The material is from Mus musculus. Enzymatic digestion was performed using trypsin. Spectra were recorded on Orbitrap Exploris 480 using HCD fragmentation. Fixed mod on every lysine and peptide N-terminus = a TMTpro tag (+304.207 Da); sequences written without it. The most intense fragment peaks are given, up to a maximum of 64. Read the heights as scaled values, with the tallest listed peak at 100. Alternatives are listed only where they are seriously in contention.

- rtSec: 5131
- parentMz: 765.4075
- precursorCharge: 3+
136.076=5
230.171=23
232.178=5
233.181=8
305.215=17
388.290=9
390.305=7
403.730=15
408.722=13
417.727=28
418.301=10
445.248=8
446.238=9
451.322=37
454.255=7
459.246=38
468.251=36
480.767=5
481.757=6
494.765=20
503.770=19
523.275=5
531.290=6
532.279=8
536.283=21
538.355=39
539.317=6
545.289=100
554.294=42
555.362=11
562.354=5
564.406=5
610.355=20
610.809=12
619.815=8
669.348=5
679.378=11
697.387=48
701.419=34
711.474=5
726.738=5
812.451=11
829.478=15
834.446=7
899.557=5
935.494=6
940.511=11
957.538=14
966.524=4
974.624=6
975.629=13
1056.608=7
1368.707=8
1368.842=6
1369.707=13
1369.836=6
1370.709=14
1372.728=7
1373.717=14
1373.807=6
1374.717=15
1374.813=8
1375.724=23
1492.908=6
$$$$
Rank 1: SFASHTATMVQQYSK
How sure: 0.90
Modified residues: only the fixed ones
Monoisotopic mass: 2293.2022 Da
Intensity explained: 64%
Bonds covered: 13 of 14
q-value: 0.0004
Taxon: Mus musculus
Precursor neutral mass: 2293.201 Da
Order taken from the database: S1-F2
Peaks accounted for:
136.076	imm(Y)
305.215	intact tag
408.722	b5-H2O^2
417.727	b5^2
451.322	y1
459.246	b6-H2O^2
468.251	b6^2
494.765	b7-H2O^2
503.770	b7^2
538.355	y2
539.317	b2
545.289	b8-H2O^2
554.294	b8^2
610.355	b3
610.809	b9-H2O^2
619.815	b9^2
669.348	b10^2
679.378	b4-H2O
697.387	b4
701.419	y3
812.451	y4-NH3
829.478	y4
834.446	b5
935.494	b6
940.511	y5-NH3
957.538	y5
1056.608	y6